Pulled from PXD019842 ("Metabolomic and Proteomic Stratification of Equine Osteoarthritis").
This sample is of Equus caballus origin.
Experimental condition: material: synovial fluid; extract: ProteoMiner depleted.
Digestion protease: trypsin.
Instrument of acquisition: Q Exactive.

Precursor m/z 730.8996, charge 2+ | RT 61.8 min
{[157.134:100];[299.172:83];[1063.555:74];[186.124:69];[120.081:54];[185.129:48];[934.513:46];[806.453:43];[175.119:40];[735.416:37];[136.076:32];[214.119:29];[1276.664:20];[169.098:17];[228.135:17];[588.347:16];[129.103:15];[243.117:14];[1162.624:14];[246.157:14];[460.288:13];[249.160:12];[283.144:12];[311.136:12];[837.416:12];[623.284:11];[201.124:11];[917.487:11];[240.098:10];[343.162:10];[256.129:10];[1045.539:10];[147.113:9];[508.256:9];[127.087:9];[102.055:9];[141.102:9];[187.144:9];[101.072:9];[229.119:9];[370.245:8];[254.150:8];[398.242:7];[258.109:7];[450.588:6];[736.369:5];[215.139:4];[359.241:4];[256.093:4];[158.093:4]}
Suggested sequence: AINVEQAFQTIAR
Confidence in the match: 0.99
Mods: none; Elemental formula: C64H105N19O20; Precursor error: +4.3 ppm; Residues the ladder does not order: A1-I2
Matched peaks:
101.072 immonium Q
102.055 immonium E
120.081 immonium F
157.134 a2
158.093 y1-NH3
175.119 y1
185.129 b2
186.124 NV-CO internal
187.144 TI-CO internal
201.124 VE-CO internal
214.119 NV internal
215.139 TI internal
228.135 IN internal
229.119 VE internal
240.098 EQ-H2O internal
246.157 y2
258.109 EQ internal
299.172 b3
343.162 NVE internal
359.241 y3
370.245 a4
398.242 b4
460.288 y4
588.347 y5
735.416 y6
806.453 y7
917.487 y8-NH3
934.513 y8
1045.539 y9-H2O
1063.555 y9
1162.624 y10
1276.664 y11